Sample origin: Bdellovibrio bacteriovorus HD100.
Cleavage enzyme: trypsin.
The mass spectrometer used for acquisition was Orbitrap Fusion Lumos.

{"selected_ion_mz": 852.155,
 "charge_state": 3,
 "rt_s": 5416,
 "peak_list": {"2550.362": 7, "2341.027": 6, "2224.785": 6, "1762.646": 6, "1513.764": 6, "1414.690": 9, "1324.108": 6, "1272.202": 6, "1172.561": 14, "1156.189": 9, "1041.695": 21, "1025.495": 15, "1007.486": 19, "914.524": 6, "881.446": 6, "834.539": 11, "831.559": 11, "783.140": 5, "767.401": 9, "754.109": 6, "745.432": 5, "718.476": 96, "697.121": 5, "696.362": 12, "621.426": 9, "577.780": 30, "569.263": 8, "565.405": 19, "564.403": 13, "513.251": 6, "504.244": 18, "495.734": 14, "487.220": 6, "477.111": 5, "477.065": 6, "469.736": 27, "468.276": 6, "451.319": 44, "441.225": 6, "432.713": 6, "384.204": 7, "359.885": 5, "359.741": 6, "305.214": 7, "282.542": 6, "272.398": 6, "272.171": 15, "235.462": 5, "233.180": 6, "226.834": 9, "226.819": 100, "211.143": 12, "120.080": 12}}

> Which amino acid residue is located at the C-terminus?
K, lysine.

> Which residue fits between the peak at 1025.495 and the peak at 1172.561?
That is a gap of 147.066, so it matches phenylalanine (F) (residue mass 147.068).

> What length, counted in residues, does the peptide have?
Peptide length = 19 residues.

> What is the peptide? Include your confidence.
(+304.21)-YGGNANGSFLEVPLLPGIK(+304.21) 99%

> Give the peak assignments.
120.080 imm. F, 211.143 internal-PL, 305.214 cleaved tag, 359.741 y4^2, 451.319 y1, 468.276 b1, 564.403 y2, 621.426 y3, 696.362 b4, 718.476 y4, 767.401 b5, 831.559 y5, 881.446 b6, 1007.486 b8-H2O, 1025.495 b8, 1041.695 y7, 1172.561 b9, 1414.690 b11, 1513.764 b12

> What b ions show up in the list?
b1, b4, b5, b6, b8, b9, b11 and b12.

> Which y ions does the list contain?
y1, y2, y3, y4, y5 and y7.

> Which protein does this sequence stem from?
IPT/TIG domain-containing protein (Bd2639, Q6MJX7), residues 382 to 400.